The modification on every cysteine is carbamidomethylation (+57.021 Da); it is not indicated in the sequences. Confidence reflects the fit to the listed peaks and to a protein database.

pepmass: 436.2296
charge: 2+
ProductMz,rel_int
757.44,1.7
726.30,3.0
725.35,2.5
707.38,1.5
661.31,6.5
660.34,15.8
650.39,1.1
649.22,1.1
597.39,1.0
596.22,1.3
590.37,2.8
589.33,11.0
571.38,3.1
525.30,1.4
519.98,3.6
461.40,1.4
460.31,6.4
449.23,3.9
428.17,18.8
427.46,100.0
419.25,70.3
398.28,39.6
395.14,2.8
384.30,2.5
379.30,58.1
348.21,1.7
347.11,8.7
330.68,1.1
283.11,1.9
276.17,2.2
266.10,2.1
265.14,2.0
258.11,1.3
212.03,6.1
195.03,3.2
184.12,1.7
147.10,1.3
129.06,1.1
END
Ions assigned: y1 at 147.10, b2-NH3 at 195.03, b2 at 212.03, b3-H2O at 265.14, b3-NH3 at 266.10, y2 at 276.17, y3 at 347.11, y7^2 at 379.30, b4-NH3 at 395.14, parent-H2O^2 at 427.46, parent-NH3^2 at 428.17, y4 at 460.31, y4 13C at 461.40, b5 at 525.30, y5-H2O at 571.38, y5 at 589.33, y5 13C at 590.37, y6 at 660.34, y6 13C at 661.31, b7 at 725.35
Putative IDs:
* NPAELAEK: 99%
Formula: C37H62N10O14
Intensity explained: 65%
Bonds covered: 7 of 7
From protein: Ataxin-1-like (ATXN1L, P0C7T5)
Residues: 382-389
Organism: Homo sapiens
Precursor neutral mass: 870.445 Da
Stretches of unproven order: none

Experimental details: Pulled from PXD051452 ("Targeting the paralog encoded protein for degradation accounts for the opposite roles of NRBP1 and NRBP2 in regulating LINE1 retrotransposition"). The sample material stems from Homo sapiens. Sample conditions: strain: MCF-7; material: cells; extract: immunoprecipitate, in-gel trypsin digest. The peptides result from digestion with trypsin. Fragment masses are of low resolution, good to about 0.5 m/z.